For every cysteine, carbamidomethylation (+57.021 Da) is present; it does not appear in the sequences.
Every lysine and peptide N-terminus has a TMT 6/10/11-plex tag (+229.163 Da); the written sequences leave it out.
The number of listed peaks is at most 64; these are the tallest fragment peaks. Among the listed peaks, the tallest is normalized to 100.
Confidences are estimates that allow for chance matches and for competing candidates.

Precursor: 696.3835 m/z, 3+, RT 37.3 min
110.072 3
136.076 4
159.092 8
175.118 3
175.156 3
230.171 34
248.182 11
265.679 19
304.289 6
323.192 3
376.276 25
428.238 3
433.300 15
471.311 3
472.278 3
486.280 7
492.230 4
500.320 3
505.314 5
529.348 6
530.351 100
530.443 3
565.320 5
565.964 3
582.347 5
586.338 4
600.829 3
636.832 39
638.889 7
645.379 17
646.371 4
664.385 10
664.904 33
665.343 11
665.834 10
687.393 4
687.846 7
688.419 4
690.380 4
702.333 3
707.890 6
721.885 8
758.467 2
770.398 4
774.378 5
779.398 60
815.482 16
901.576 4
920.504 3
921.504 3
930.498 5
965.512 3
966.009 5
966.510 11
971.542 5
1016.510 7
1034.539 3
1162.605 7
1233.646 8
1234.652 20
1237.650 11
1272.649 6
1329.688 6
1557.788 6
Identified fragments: 376.276 -> y1, 433.300 -> y2, 530.351 -> y3, 265.679 -> y3++, 645.379 -> y4, 323.192 -> y4++, 758.467 -> y5, 815.482 -> y6, 500.320 -> b2, 971.542 -> b7, 486.280 -> b7++, 1272.649 -> b9, 636.832 -> b9++, 1329.688 -> b10, 665.343 -> b10++, 721.885 -> b11++, 1557.788 -> b12, 779.398 -> b12++, 770.398 -> b12-H2O++, 690.380 -> p-H2O+++, 159.092 -> imm W, 230.171 -> whole tag
Candidate sequences:
#1 NRPSSISWDGLDPGK | high, 99%
Chemical formula: C86[13C]8H149N23[15N]2O28; Theoretical neutral mass: 2086.1213 Da; Precursor mass error: +3.5 ppm; Matched intensity: 61%; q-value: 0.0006; Protein match: Phosphatidylethanolamine-binding protein 1 (Pebp1, P31044); Position in protein: 48-62; Measured neutral mass: 2086.129 Da; Order not shown by the fragments: N1-R2, P3-S7, W8-D9

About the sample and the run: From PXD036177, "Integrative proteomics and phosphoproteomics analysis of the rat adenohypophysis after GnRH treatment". The sample is from Rattus norvegicus. Experimental condition: material: adenohypophysis; multiplexed conditions: negative control and GnRH (gonadorelin) treated. The digest was prepared with trypsin. Tandem mass spectra were obtained on Q Exactive HF by means of HCD fragmentation.